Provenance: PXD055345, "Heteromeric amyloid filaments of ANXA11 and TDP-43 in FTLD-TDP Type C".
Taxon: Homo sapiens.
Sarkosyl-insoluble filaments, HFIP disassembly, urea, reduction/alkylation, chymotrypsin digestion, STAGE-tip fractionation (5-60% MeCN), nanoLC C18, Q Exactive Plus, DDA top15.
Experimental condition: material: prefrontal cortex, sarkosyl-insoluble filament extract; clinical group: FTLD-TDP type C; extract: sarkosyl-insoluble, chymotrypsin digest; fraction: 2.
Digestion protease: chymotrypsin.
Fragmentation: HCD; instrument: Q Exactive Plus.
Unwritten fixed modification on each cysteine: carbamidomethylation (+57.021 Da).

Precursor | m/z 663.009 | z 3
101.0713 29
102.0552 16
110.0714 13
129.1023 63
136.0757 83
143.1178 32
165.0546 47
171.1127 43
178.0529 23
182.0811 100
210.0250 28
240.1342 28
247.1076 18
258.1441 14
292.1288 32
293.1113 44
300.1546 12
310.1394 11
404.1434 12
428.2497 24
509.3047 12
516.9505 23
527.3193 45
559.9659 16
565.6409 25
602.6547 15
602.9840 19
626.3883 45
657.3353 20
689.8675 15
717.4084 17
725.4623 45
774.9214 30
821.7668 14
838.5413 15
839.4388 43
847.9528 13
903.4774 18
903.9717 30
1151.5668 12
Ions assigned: 182.0811 = y1, 310.1394 = y2, 171.1127 = b2, 300.1546 = b3, 428.2497 = b4, 527.3193 = b5, 626.3883 = b6, 725.4623 = b7, 838.5413 = b8, 717.4084 = b13^2, 774.9214 = b14^2, 839.4388 = b15^2, 903.4774 = b16^2, 292.1288 = y2-H2O, 293.1113 = y2-NH3, 509.3047 = b5-H2O, 143.1178 = a2, 657.3353 = prec-NH3^3, 240.1342 = internal EK-H2O, 258.1441 = internal EK, 101.0713 = immonium Q, 102.0552 = immonium E, 110.0714 = immonium H, 136.0757 = immonium Y, 903.9717 = b16^2+i
Best candidate: VAEKVVVITKHNDDEQY (confidence 99%)
Modifications: none; Chemical formula: C87H139N23O30; Calculated monoisotopic mass: 1986.0058 Da; Backbone bonds with an ion: 11 of 16; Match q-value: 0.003; Protein's organism: Homo sapiens; Neutral mass: 1986.005 Da